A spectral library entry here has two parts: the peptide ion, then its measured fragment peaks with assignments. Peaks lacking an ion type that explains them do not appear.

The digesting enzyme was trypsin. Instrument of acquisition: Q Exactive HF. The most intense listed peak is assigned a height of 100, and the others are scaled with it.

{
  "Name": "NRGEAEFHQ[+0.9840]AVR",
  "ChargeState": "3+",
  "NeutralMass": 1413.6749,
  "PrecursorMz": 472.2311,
  "ions": [
  {"Mz": 102.0553, "height": 26, "ion": "immonium E"},
  {"Mz": 110.0714, "height": 76, "ion": "immonium H"},
  {"Mz": 112.0871, "height": 15, "ion": "immonium R-NH3"},
  {"Mz": 120.0808, "height": 61, "ion": "immonium F"},
  {"Mz": 158.0928, "height": 18, "ion": "y1-NH3"},
  {"Mz": 175.1188, "height": 100, "ion": "y1"},
  {"Mz": 274.1871, "height": 19, "ion": "y2"},
  {"Mz": 306.1658, "height": 27, "ion": "y5 2+"},
  {"Mz": 345.2234, "height": 25, "ion": "y3"},
  {"Mz": 457.2112, "height": 18, "ion": "b4"},
  {"Mz": 474.2657, "height": 50, "ion": "y4"},
  {"Mz": 528.2505, "height": 16, "ion": "b5"},
  {"Mz": 611.3242, "height": 20, "ion": "y5"},
  {"Mz": 629.2950, "height": 14, "ion": "a6"},
  {"Mz": 657.2935, "height": 48, "ion": "b6"},
  {"Mz": 758.3953, "height": 10, "ion": "y6"},
  {"Mz": 776.3633, "height": 16, "ion": "a7"},
  {"Mz": 804.3610, "height": 23, "ion": "b7"}
]
}
Estimated confidence: almost certain

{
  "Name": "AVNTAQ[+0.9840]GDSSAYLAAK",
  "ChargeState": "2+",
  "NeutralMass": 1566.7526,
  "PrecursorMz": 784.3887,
  "ions": [
  {"Mz": 129.1021, "height": 100, "ion": "y1-H2O"},
  {"Mz": 130.0862, "height": 28, "ion": "y1-NH3"},
  {"Mz": 136.0754, "height": 30, "ion": "immonium Y"},
  {"Mz": 143.0818, "height": 12, "ion": "int. AA"},
  {"Mz": 143.1177, "height": 94, "ion": "a2"},
  {"Mz": 147.1126, "height": 56, "ion": "y1"},
  {"Mz": 155.0813, "height": 12, "ion": "int. TA-H2O"},
  {"Mz": 171.1125, "height": 77, "ion": "b2"},
  {"Mz": 173.0920, "height": 16, "ion": "int. TA"},
  {"Mz": 188.1030, "height": 34, "ion": "int. NT-CO"},
  {"Mz": 198.0871, "height": 36, "ion": "int. NT-H2O"},
  {"Mz": 201.0868, "height": 16, "ion": "int. AQ[+0.9840]"},
  {"Mz": 201.1229, "height": 16, "ion": "y2-NH3"},
  {"Mz": 214.1181, "height": 22, "ion": "int. VN"},
  {"Mz": 216.0976, "height": 85, "ion": "int. NT"},
  {"Mz": 218.1496, "height": 35, "ion": "y2"},
  {"Mz": 269.1241, "height": 22, "ion": "int. NTA-H2O"},
  {"Mz": 285.1555, "height": 37, "ion": "b3"},
  {"Mz": 287.1355, "height": 18, "ion": "int. NTA"},
  {"Mz": 289.1870, "height": 44, "ion": "y3"},
  {"Mz": 368.1907, "height": 35, "ion": "b4-H2O"},
  {"Mz": 386.2028, "height": 27, "ion": "b4"},
  {"Mz": 402.2713, "height": 38, "ion": "y4"},
  {"Mz": 439.2280, "height": 26, "ion": "b5-H2O"},
  {"Mz": 457.2455, "height": 10, "ion": "b5"},
  {"Mz": 565.3372, "height": 24, "ion": "y5"},
  {"Mz": 636.3782, "height": 11, "ion": "y6"},
  {"Mz": 723.4117, "height": 11, "ion": "y7"},
  {"Mz": 775.3836, "height": 14, "ion": "prec-H2O 2+"},
  {"Mz": 810.4349, "height": 33, "ion": "y8"},
  {"Mz": 925.4625, "height": 17, "ion": "y9"},
  {"Mz": 982.4819, "height": 73, "ion": "y10"},
  {"Mz": 1093.5194, "height": 12, "ion": "y11-H2O"},
  {"Mz": 1111.5284, "height": 63, "ion": "y11"},
  {"Mz": 1182.5645, "height": 39, "ion": "y12"},
  {"Mz": 1283.6161, "height": 16, "ion": "y13"}
]
}
Estimated confidence: almost certain

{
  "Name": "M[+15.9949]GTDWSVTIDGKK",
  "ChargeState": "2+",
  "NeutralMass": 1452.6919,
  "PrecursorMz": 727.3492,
  "ions": [
  {"Mz": 129.1021, "height": 100, "ion": "y1-H2O"},
  {"Mz": 130.0862, "height": 31, "ion": "y1-NH3"},
  {"Mz": 141.0657, "height": 18, "ion": "b2-CH4SO"},
  {"Mz": 147.1125, "height": 58, "ion": "y1"},
  {"Mz": 159.0908, "height": 15, "ion": "immonium W"},
  {"Mz": 205.0636, "height": 35, "ion": "b2"},
  {"Mz": 332.2289, "height": 23, "ion": "y3"},
  {"Mz": 421.1364, "height": 15, "ion": "b4"},
  {"Mz": 447.2558, "height": 45, "ion": "y4"},
  {"Mz": 560.3438, "height": 11, "ion": "y5"},
  {"Mz": 661.3931, "height": 23, "ion": "y6"},
  {"Mz": 695.3541, "height": 25, "ion": "prec-CH4SO 2+"},
  {"Mz": 718.3545, "height": 11, "ion": "prec-H2O 2+"},
  {"Mz": 760.4619, "height": 9, "ion": "y7"},
  {"Mz": 847.4904, "height": 28, "ion": "y8"},
  {"Mz": 1033.5662, "height": 15, "ion": "y9"},
  {"Mz": 1148.5967, "height": 11, "ion": "y10"}
]
}
Estimated confidence: almost certain

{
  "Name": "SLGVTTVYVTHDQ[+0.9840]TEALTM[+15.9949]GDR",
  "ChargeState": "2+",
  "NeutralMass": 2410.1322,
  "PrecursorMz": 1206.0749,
  "ions": [
  {"Mz": 136.0752, "height": 17, "ion": "immonium Y"},
  {"Mz": 173.1281, "height": 24, "ion": "a2"},
  {"Mz": 175.1186, "height": 100, "ion": "y1"},
  {"Mz": 201.1226, "height": 35, "ion": "b2"},
  {"Mz": 258.1440, "height": 72, "ion": "b3"},
  {"Mz": 329.2170, "height": 28, "ion": "a4"},
  {"Mz": 347.1638, "height": 15, "ion": "y3"},
  {"Mz": 357.2138, "height": 32, "ion": "b4"},
  {"Mz": 440.2498, "height": 36, "ion": "b5-H2O"},
  {"Mz": 458.2617, "height": 19, "ion": "b5"},
  {"Mz": 541.2963, "height": 40, "ion": "b6-H2O"},
  {"Mz": 559.3109, "height": 17, "ion": "b6"},
  {"Mz": 595.2500, "height": 21, "ion": "y5"},
  {"Mz": 640.3671, "height": 35, "ion": "b7-H2O"},
  {"Mz": 658.3816, "height": 15, "ion": "b7"},
  {"Mz": 708.3428, "height": 16, "ion": "y6"},
  {"Mz": 746.3141, "height": 16, "ion": "y13 2+"},
  {"Mz": 779.3722, "height": 22, "ion": "y7"},
  {"Mz": 803.4335, "height": 23, "ion": "b8-H2O"},
  {"Mz": 877.3854, "height": 25, "ion": "y15 2+"},
  {"Mz": 1009.4629, "height": 15, "ion": "y9"},
  {"Mz": 1027.9652, "height": 20, "ion": "y18 2+"},
  {"Mz": 1074.5059, "height": 28, "ion": "y10-CH4SO"},
  {"Mz": 1138.5090, "height": 20, "ion": "y10"},
  {"Mz": 1174.0759, "height": 88, "ion": "prec-CH4SO 2+"},
  {"Mz": 1197.0740, "height": 25, "ion": "prec-H2O 2+"},
  {"Mz": 1197.5585, "height": 25, "ion": "prec-NH3 2+"},
  {"Mz": 1253.5229, "height": 28, "ion": "y11"},
  {"Mz": 1326.5873, "height": 33, "ion": "y12-CH4SO"},
  {"Mz": 1390.5911, "height": 35, "ion": "y12"},
  {"Mz": 1427.6368, "height": 58, "ion": "y13-CH4SO"},
  {"Mz": 1491.6345, "height": 53, "ion": "y13"},
  {"Mz": 1526.7064, "height": 28, "ion": "y14-CH4SO"},
  {"Mz": 1590.7179, "height": 21, "ion": "y14"},
  {"Mz": 1689.7699, "height": 37, "ion": "y15-CH4SO"},
  {"Mz": 1753.7665, "height": 32, "ion": "y15"}
]
}
Estimated confidence: almost certain